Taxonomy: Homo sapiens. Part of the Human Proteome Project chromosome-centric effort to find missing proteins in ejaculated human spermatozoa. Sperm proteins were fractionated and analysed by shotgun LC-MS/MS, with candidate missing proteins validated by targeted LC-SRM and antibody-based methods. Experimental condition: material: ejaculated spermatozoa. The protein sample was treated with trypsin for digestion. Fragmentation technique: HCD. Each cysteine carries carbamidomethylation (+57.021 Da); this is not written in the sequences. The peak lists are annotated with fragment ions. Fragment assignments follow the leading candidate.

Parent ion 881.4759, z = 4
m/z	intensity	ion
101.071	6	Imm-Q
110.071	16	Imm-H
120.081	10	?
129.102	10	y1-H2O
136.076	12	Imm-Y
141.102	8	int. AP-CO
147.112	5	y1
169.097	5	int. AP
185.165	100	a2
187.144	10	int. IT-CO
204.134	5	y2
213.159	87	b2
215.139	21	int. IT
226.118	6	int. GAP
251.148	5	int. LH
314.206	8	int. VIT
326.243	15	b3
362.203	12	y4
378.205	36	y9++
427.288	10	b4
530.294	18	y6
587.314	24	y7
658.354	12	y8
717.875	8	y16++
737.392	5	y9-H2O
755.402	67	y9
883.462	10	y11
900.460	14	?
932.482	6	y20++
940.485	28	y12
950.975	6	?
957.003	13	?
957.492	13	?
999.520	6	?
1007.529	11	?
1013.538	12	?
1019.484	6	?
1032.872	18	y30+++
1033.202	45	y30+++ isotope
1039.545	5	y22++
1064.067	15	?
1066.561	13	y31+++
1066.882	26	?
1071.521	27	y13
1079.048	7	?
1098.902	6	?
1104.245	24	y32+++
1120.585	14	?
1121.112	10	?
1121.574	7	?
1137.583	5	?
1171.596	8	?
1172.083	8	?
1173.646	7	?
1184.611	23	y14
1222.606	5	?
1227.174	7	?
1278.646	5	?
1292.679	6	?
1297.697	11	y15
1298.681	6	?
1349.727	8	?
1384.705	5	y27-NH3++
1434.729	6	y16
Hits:
1. LVITPLTDRCYITLTQSLHLIMGGAPAGPAGTGK: 0.99
Modifications: only the fixed ones; Formula: C156H260N42O46S2; Theoretical neutral mass: 3521.8738 Da; Mass error: +0.2 ppm; Share of listed intensity explained: 75%; Bonds covered: 18 of 33; Species: Homo sapiens; Stretches of unproven order: L1-V2, P5-I12, T13-L14, T15-L18, G24-A25, P29-A30, G31-T32